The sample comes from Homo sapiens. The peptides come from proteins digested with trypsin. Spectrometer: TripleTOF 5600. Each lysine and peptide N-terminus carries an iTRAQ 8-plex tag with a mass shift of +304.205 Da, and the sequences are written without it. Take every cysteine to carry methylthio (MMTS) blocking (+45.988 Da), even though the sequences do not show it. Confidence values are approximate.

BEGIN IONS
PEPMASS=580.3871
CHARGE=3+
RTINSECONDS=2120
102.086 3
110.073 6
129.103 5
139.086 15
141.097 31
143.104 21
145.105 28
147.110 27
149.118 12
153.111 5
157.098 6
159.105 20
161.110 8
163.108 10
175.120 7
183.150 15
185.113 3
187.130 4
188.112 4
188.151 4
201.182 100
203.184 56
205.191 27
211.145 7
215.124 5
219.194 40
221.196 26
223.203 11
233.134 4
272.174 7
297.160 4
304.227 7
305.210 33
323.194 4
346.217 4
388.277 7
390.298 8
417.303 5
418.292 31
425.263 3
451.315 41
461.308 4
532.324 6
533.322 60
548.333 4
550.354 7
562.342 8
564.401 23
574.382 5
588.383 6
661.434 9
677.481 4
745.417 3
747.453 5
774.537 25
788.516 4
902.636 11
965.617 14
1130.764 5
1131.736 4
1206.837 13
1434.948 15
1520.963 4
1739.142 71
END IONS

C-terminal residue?
The residue is lysine (K).

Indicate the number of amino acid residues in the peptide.
7 residues in total.

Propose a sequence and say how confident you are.
* IDKPILK (fairly high, 95%)

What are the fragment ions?
y1 = 451.315, y2 = 564.401, y3 = 677.481, y4 = 774.537, y5 = 1206.837, y6++ = 661.434, b1 = 418.292, b2 = 533.322, b3 = 965.617, b5++ = 588.383, a1 = 390.298, precursor-H2O+++ = 574.382, precursor = 1739.142, cleaved tag = 305.210

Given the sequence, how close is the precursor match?
We calculate m/z 580.3901, so the error is -5.2 ppm.

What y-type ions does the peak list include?
y1, y2, y3, y4, y5 and y6.

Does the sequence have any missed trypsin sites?
Zero.

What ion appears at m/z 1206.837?
m/z 1206.837, ion y5, the last 5 residues (KPILK), charge 1+.